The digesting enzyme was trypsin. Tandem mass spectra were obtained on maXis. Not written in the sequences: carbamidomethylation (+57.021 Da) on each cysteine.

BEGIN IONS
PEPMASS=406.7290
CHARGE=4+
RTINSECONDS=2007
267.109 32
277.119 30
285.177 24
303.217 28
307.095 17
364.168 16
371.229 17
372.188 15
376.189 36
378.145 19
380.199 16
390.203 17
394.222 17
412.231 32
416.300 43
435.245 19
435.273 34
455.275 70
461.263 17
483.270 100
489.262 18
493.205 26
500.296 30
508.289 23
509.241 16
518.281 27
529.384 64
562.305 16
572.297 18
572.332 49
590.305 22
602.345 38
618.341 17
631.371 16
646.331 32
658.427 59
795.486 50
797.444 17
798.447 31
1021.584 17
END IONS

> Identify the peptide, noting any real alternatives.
{"VFEINPEHEIIKR": 0.99}

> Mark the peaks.
m/z 303.22: y2
m/z 376.19: b3
m/z 390.20: int(FEI)
m/z 416.30: y3
m/z 493.21: int(PEHE)
m/z 509.24: int(EHEI)
m/z 529.38: y4
m/z 658.43: y5
m/z 795.49: y6
m/z 1021.58: y8

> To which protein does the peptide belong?
Predicted protein (LOC123399692, F2E2M4), residues 709 to 721.

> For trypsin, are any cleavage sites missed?
Uncut after K12; total 1.

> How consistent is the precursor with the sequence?
Theoretical m/z = 406.7268, thus error = +5.4 ppm.

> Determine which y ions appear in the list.
y2, y3, y4, y5, y6 and y8.